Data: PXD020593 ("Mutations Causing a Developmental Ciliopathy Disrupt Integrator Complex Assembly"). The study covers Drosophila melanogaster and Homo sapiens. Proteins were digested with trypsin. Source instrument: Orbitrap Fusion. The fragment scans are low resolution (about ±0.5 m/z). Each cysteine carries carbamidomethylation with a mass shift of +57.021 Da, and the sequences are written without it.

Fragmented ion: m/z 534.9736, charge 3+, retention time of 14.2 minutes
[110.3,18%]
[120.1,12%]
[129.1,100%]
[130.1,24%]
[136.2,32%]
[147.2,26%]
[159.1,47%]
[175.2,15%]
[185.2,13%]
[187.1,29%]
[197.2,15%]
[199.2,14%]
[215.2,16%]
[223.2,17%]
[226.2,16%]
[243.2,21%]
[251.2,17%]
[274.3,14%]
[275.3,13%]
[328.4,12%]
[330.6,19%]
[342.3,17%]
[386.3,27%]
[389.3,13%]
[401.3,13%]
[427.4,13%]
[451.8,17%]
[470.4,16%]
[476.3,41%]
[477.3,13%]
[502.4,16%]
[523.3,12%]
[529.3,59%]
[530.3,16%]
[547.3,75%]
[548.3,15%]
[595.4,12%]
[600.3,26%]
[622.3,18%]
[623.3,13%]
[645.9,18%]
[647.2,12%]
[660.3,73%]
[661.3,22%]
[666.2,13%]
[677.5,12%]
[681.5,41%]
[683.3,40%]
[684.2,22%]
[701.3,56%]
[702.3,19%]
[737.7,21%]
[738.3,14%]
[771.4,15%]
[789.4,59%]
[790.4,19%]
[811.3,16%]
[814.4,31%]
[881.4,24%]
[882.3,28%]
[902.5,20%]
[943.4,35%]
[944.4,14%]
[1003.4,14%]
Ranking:
1. KLATDATLELASNKK (confidence 0.99)
Modified residues: none
Mass error: +0.1 ppm
Share of listed intensity explained: 56%
Backbone bonds with an ion: 12 of 14
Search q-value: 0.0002
Measured neutral mass: 1601.899 Da
Residues whose order the peaks leave open: D5-A6, N13-K14
Fragment matches:
[110.3,18%] "unknown"
[120.1,12%] "unknown"
[129.1,100%] "y1-H2O"
[130.1,24%] "unknown"
[136.2,32%] "unknown"
[147.2,26%] "y1"
[159.1,47%] "unknown"
[175.2,15%] "unknown"
[185.2,13%] "unknown"
[187.1,29%] "unknown"
[197.2,15%] "unknown"
[199.2,14%] "unknown"
[215.2,16%] "unknown"
[223.2,17%] "unknown"
[226.2,16%] "unknown"
[243.2,21%] "unknown"
[251.2,17%] "unknown"
[274.3,14%] "y5++"
[275.3,13%] "unknown"
[328.4,12%] "unknown"
[330.6,19%] "unknown"
[342.3,17%] "b7-H2O++"
[386.3,27%] "unknown"
[389.3,13%] "y3"
[401.3,13%] "unknown"
[427.4,13%] "unknown"
[451.8,17%] "y8++"
[470.4,16%] "unknown"
[476.3,41%] "y4"
[477.3,13%] "y4 13C"
[502.4,16%] "y9++"
[523.3,12%] "unknown"
[529.3,59%] "unknown"
[530.3,16%] "unknown"
[547.3,75%] "y5"
[548.3,15%] "y5 13C"
[595.4,12%] "y11++"
[600.3,26%] "b6"
[622.3,18%] "unknown"
[623.3,13%] "unknown"
[645.9,18%] "y12++"
[647.2,12%] "unknown"
[660.3,73%] "y6"
[661.3,22%] "y6 13C"
[666.2,13%] "unknown"
[677.5,12%] "unknown"
[681.5,41%] "y13++"
[683.3,40%] "b7-H2O"
[684.2,22%] "b7-H2O 13C"
[701.3,56%] "b7"
[702.3,19%] "b7 13C"
[737.7,21%] "unknown"
[738.3,14%] "y14++"
[771.4,15%] "unknown"
[789.4,59%] "y7"
[790.4,19%] "y7 13C"
[811.3,16%] "unknown"
[814.4,31%] "b8"
[881.4,24%] "unknown"
[882.3,28%] "unknown"
[902.5,20%] "y8"
[943.4,35%] "b9"
[944.4,14%] "b9 13C"
[1003.4,14%] "unknown"